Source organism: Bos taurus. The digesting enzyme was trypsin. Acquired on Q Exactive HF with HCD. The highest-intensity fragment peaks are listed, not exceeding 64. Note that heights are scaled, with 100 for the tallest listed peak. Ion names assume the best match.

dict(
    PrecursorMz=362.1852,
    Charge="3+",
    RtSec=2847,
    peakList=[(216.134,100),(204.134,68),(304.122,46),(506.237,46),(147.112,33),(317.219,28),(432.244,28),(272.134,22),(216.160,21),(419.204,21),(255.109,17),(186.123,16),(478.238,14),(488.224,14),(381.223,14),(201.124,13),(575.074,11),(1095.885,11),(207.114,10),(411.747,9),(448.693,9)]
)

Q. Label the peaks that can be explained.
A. 147.112 [y1], 186.123 [y2-H2O], 204.134 [y2], 255.109 [b2-NH3], 272.134 [b2], 317.219 [y3], 419.204 [b3], 432.244 [y4], 478.238 [a4], 488.224 [b4-H2O], 506.237 [b4]

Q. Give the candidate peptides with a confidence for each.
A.
1. DRFSFDLGK - 99%

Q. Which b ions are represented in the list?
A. b2, b3 and b4.

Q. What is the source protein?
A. Peptidyl-prolyl cis-trans isomerase FKBP4 (FKBP4, Q9TRY0), residues 75 to 83.